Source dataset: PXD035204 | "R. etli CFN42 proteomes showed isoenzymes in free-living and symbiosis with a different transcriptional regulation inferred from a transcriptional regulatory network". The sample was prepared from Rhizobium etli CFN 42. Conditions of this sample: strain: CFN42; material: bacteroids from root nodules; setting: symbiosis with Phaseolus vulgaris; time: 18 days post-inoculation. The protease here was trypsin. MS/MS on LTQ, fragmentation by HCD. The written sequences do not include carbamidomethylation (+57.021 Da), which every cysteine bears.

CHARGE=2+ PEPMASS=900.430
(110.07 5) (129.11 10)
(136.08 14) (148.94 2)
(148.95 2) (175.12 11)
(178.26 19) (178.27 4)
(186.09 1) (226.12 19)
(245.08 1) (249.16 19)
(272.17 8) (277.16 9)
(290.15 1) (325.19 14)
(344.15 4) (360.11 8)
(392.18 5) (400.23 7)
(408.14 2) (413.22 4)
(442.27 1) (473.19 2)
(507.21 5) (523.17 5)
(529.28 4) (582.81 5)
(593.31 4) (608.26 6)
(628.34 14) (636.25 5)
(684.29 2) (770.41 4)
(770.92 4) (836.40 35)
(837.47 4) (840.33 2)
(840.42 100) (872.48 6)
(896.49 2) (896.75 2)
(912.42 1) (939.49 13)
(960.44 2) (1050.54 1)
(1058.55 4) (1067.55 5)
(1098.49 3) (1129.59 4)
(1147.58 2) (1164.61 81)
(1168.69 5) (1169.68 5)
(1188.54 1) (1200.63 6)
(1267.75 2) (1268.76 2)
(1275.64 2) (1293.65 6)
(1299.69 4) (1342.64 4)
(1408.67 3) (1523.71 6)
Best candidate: YLDDEPQVPDVEQPR
Estimated confidence: almost certain, 99%
Chemical formula: C78H118N20O29; Theoretical neutral mass: 1798.8374 Da; Share of listed intensity explained: 70%; Backbone bonds with an ion: 12 of 14; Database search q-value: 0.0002; From protein: Hypothetical conserved protein (RHE_CH03563, Q2K4B7); Precursor neutral mass: 1798.845 Da
Peak identities: {"136.08": "Y immonium", "175.12": "y1", "226.12": "internal PQ", "245.08": "internal DE", "249.16": "a2", "272.17": "y2", "277.16": "b2", "325.19": "internal PQV", "344.15": "internal LDD", "360.11": "internal DDE", "392.18": "b3", "400.23": "y3", "473.19": "internal LDDE", "507.21": "b4", "529.28": "y4", "582.81": "y10^2", "608.26": "a5", "628.34": "y5", "636.25": "b5", "840.42": "y7", "939.49": "y8", "960.44": "b8", "1067.55": "y9", "1147.58": "y10-17", "1164.61": "y10", "1275.64": "y11-18", "1293.65": "y11", "1408.67": "y12", "1523.71": "y13"}